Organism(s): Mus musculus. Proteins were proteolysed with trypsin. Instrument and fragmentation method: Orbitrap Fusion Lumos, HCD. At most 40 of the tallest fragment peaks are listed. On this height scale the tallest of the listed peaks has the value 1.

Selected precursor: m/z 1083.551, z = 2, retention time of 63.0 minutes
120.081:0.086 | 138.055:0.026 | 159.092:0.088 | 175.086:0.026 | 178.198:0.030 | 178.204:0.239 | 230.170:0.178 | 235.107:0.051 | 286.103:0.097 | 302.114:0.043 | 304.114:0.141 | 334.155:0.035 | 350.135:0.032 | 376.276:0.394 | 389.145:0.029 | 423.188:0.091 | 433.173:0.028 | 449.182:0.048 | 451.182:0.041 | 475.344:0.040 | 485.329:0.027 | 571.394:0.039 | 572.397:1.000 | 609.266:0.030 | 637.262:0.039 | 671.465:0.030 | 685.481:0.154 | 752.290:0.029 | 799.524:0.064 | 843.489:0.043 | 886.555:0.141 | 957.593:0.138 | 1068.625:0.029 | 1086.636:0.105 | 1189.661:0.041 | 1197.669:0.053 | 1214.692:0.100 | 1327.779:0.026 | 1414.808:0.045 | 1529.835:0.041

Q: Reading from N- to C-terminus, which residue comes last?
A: K, that is, lysine.

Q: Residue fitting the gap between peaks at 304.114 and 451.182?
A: The gap amounts to 147.068; the matching residue is phenylalanine (F) at residue mass 147.068.

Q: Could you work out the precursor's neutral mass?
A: From (m/z − 1.00728) × 2 we get 2165.087 Da.

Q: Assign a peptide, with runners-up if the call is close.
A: TSDFWDSLQEASNLPVK[TMT6plex] (0.99)

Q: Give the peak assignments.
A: {"y_1 +K[TMT6plex]": 376.28, "y_2 +V": 475.34, "y_3 +P": 572.40, "y_4 +L": 685.48, "y_5 +N": 799.52, "y_6 +S": 886.56, "y_7 +A": 957.59, "y_8 +E": 1086.64, "y_9 +Q": 1214.69, "y_10 +L": 1327.78, "y_11 +S": 1414.81, "y_12 +D": 1529.84, "b_3 +TSD": 304.11, "b_4 +F": 451.18, "b_5 +W": 637.26, "b_6 +D": 752.29, "y_8-H2O": 1068.63, "y_9-NH3": 1197.67, "b_3-H2O": 286.10, "b_4-H2O": 433.17, "a_4": 423.19, "a_5": 609.27, "int(WD)": 302.11, "int(FW)": 334.16, "int(SDF)": 350.14, "int(WDS)": 389.15, "int(DFW)": 449.18, "Imm-F": 120.08, "Imm-W": 159.09, "whole tag": 230.17}

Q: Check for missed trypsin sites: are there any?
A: None were missed.

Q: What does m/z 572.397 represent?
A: Ion y_3 is the peak at m/z 572.397: the last 3 residues (PVK), charge 1+.

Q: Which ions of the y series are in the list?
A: y1, y2, y3, y4, y5, y6, y7, y8, y9, y10, y11 and y12.